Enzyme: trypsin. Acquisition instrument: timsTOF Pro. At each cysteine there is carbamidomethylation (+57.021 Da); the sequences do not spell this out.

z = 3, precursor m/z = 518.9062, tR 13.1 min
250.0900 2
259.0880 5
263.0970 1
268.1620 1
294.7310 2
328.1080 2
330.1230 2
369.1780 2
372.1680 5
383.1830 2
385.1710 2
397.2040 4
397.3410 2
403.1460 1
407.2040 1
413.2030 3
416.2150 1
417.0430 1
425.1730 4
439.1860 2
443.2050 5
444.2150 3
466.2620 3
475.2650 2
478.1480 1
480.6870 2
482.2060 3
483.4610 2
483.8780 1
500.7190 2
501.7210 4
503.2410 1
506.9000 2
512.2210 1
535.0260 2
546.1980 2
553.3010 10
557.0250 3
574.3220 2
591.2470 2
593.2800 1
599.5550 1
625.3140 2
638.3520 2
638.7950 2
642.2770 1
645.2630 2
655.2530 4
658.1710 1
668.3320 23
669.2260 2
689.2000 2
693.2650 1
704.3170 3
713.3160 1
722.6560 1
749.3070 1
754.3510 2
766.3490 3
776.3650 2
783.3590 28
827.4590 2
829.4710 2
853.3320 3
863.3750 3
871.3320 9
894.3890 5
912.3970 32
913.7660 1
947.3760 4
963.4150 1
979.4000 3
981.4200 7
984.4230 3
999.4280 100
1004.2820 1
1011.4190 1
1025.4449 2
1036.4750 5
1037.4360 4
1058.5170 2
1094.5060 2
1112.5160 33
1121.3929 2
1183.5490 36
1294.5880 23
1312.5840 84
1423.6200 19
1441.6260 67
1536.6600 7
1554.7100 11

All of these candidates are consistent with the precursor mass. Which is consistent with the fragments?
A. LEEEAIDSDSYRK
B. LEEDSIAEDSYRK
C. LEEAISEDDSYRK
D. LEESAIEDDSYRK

LEEAISEDDSYRK, candidate C.

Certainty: 0.99
Ions assigned: 259.0880: EE internal, 372.1680: b3, 383.1830: y6-H2O(2+), 443.2050: b4, 553.3010: y4, 625.3140: b6-H2O, 668.3320: y5, 754.3510: b7-H2O, 783.3590: y6, 894.3890: y7-H2O, 912.3970: y7, 981.4200: y8-H2O, 984.4230: b9-H2O, 999.4280: y8, 1094.5060: y9-H2O, 1112.5160: y9, 1183.5490: y10, 1294.5880: y11-H2O, 1312.5840: y11, 1423.6200: y12-H2O, 1441.6260: y12, 1554.7100: precursor